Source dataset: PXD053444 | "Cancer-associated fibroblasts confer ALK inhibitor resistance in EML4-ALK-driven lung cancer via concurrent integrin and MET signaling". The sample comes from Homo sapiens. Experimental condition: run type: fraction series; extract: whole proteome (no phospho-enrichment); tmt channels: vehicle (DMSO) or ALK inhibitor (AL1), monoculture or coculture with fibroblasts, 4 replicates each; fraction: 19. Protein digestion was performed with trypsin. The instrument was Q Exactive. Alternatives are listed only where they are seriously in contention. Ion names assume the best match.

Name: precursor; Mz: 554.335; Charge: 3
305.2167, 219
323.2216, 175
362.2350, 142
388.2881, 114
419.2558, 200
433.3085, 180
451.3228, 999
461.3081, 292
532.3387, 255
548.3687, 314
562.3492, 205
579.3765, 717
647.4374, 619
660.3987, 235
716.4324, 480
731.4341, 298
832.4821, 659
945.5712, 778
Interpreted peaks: 419.2558 b1, 433.3085 y1-H2O, 451.3228 y1, 532.3387 b2, 562.3492 y2-NH3, 579.3765 y2, 660.3987 b3, 716.4324 y3, 731.4341 b4, 832.4821 b5, 945.5712 b6
Possible sequences: {"[TMTpro]-NIQATLHQK[TMTpro]": 0.99}
PTMs: a TMTpro tag on the N-terminus and a TMTpro tag on K9; Chemical formula: C61[13C]14H127N17[15N]4O20; Calculated mass: 1659.9917 Da; Explained intensity: 73%; From protein: Early endosome antigen 1 (EEA1, Q15075); Protein positions: 334-342; Organism: Homo sapiens; Observed mass: 1659.983 Da; Order not fixed by the main ion series: none